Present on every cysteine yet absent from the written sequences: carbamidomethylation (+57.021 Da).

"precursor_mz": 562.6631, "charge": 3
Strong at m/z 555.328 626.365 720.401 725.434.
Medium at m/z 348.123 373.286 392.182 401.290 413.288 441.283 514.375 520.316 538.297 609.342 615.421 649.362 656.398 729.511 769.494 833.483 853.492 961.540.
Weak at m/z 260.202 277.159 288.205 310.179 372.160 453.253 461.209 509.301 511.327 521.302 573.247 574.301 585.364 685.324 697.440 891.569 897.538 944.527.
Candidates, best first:
#1 KGAALNAVQIAEM[Oxidation]LLK [99%]
Molecular formula: C74H132N20O22S
Calculated monoisotopic mass: 1684.9546 Da
Explained intensity: 73%
Bond coverage: 10 of 15
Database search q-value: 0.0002
Observed mass: 1684.967 Da
Order not shown by the fragments: K1-L5, L15-K16
Labelled peaks: y(2) 260.202 | int. AEM[Oxidation] 348.123 | y(3) 373.286 | a(5) 413.288 | b(5) 441.283 | int. IAEM[Oxidation] 461.209 | y(4) 520.316 | b(6)-NH3 538.297 | b(6) 555.328 | y(5)-CH4SO 585.364 | b(7)-NH3 609.342 | b(7) 626.365 | y(5) 649.362 | y(6)-CH4SO 656.398 | a(8) 697.440 | y(6) 720.401 | b(8) 725.434 | y(7) 833.483 | b(9) 853.492 | y(8) 961.540

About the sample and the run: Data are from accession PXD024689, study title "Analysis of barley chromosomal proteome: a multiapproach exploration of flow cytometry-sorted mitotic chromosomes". The sample was obtained from Hordeum vulgare. Sample details: strain: Morex. Protease for the digest: trypsin. Source instrument: maXis.